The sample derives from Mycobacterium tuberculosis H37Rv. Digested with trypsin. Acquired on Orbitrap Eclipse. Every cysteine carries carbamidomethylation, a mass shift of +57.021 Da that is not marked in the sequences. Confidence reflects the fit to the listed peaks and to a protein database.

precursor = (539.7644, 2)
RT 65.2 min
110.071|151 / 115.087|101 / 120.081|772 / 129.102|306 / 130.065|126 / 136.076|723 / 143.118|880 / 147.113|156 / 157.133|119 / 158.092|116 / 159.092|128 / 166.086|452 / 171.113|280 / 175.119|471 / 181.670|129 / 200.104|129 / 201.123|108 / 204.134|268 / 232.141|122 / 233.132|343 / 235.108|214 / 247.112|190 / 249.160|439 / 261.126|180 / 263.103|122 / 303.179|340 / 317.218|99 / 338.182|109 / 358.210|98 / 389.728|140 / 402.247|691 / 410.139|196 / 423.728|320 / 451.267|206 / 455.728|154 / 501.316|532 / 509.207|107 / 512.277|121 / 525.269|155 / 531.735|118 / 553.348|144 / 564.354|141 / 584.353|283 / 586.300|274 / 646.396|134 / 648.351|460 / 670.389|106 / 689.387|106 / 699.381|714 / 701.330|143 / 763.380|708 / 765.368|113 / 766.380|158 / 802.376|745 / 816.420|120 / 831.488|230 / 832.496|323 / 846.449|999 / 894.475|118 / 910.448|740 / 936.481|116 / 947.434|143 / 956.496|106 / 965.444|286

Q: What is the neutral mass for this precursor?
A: The value is 1077.514 Da, the product of (m/z − 1.00728) and 2.

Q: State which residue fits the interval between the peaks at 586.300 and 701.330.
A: Delta = 115.030; match: aspartate (D) (residue mass 115.027).

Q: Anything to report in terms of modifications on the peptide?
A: Modifications to report: none.

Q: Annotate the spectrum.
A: 120.081 immonium F | 136.076 immonium Y | 158.092 y1-NH3 | 175.119 y1 | 249.160 a2 | 338.182 y2 | 586.300 y4 | 701.330 y5 | 802.376 y6 | 947.434 y7-H2O | 965.444 y7

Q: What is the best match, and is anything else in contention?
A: IYTDFTYR
Confidence in the match: 0.99
Other candidates: -

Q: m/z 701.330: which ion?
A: m/z 701.330, ion y5, the last 5 residues (DFTYR), charge 1+.

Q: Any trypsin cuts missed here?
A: None were missed.

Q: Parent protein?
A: Uncharacterized protein Rv2569c (Rv2569c, P9WL93), residues 168 to 175.